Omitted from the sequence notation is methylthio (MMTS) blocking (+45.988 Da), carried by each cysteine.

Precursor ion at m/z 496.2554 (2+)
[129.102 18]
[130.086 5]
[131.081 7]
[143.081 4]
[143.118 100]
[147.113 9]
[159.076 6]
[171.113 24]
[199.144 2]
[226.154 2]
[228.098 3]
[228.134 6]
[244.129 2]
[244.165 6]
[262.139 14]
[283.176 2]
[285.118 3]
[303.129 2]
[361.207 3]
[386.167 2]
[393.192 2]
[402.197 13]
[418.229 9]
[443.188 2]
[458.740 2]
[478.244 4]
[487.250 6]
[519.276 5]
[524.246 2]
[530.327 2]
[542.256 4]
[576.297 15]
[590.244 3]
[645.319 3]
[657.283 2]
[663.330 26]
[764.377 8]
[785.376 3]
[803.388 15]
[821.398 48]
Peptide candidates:
  GLGTSGTGVDK: 99%
Modified residues: none
Elemental formula: C40H70N12O17
Calculated mass: 990.4982 Da
Error: -2.0 ppm
Share of listed intensity explained: 88%
Bonds covered: 9 of 10
Neutral mass: 990.496 Da
Peak labels:
m/z 143.12: a2+
m/z 821.40: y9+
m/z 663.33: y7+
m/z 171.11: b2+
m/z 129.10: y1-H2O+
m/z 803.39: y9-H2O+
m/z 576.30: y6+
m/z 262.14: y2+
m/z 402.20: y9-H2O++
m/z 418.23: y4+
m/z 147.11: y1+
m/z 764.38: y8+
m/z 131.08: internal-GT-CO
m/z 487.25: p-H2O++
m/z 228.13: b3+
m/z 159.08: internal-GT
m/z 519.28: y5+
m/z 130.09: y1-NH3+
m/z 361.21: y3+
m/z 645.32: y7-H2O+
m/z 244.13: y2-H2O+
m/z 458.74: y10-H2O++
m/z 303.13: internal-GTSG

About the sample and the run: The sample was obtained from Marchantia polymorpha. The sample was digested using trypsin. MS instrument: Orbitrap Exploris 480 | fragmentation: HCD.